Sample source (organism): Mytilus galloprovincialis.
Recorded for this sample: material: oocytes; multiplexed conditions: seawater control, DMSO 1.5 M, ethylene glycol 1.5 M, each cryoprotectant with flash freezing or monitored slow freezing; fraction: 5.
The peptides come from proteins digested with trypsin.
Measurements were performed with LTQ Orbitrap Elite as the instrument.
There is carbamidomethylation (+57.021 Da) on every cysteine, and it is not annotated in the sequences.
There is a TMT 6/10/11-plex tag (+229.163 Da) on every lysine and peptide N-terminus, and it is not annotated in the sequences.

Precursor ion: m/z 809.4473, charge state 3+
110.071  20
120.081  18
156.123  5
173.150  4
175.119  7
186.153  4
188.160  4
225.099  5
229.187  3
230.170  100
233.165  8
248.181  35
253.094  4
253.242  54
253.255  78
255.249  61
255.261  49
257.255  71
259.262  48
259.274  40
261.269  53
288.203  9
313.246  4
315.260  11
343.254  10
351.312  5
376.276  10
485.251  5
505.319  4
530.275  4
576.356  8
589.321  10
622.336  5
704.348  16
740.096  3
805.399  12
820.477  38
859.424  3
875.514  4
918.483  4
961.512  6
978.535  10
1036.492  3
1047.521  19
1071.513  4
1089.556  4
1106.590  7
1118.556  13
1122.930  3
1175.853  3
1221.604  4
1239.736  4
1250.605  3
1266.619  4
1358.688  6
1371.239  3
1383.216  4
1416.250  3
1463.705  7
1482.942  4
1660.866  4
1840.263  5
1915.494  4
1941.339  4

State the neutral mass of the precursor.
Multiplying (m/z − 1.00728) by 3 gives a neutral mass of 2425.320 Da.

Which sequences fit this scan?
IMDDTLEAMKPFAEK (confidence 0.99)

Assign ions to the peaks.
imm(F) (120.081), cleaved tag (230.170), a1 (315.260), b1 (343.254), y1 (376.276), y2 (505.319), y3 (576.356), b3 (589.321), b4 (704.348), b5 (805.399), y5 (820.477), b6 (918.483), b13^2 (961.512), b7 (1047.521), b8 (1118.556)